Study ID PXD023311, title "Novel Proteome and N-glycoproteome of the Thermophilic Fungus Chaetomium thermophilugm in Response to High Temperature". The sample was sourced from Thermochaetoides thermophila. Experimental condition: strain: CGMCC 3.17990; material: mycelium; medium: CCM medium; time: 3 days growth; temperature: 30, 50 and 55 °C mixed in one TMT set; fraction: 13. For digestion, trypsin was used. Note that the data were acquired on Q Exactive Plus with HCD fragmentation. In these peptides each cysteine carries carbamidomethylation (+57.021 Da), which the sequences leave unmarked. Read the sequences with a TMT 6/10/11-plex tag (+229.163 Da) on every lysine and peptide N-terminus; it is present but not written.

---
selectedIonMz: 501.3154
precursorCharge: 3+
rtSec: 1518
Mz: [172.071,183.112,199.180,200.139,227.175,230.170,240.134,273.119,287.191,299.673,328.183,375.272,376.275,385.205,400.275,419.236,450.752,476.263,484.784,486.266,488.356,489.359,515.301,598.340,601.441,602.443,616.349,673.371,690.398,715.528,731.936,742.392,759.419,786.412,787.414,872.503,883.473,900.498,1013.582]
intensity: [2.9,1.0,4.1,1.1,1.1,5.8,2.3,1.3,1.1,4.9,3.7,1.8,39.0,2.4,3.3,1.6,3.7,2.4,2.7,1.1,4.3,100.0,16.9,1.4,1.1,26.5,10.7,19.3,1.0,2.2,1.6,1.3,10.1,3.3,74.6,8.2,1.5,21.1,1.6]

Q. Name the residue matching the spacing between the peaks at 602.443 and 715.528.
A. A residue mass of 113.084, that of leucine or isoleucine (L/I), matches the observed gap of 113.085.

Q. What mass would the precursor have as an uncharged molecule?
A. 1500.924 Da, i.e. (m/z − 1.00728) × 3.

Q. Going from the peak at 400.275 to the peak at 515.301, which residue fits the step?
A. Between the peaks lies a gap of 115.026, matching aspartate (D), for which the residue mass is 115.027.

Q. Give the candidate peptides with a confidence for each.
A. GLDTGNLIIK [0.99]

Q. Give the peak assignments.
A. 489.36: y2; 787.41: b6; 376.28: y1; 602.44: y3; 900.50: b7; 673.37: b5; 515.30: b3; 616.35: b4; 759.42: a6; 872.50: a7; 230.17: tag ion; 199.18: internal-LI-CO; 400.28: b2; 172.07: internal-GN; 715.53: y4; 1013.58: b8; 883.47: b7-NH3; 598.34: b4-H2O; 273.12: internal-TGN; 287.19: b1; 227.18: internal-LI

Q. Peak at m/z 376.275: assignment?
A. The identity of the m/z 376.275 peak is y1: the last residue (K), charge 1+.

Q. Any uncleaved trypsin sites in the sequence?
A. No site was missed.

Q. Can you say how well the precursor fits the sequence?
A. That is an error of -2.5 ppm, since the calculated m/z is 501.3167.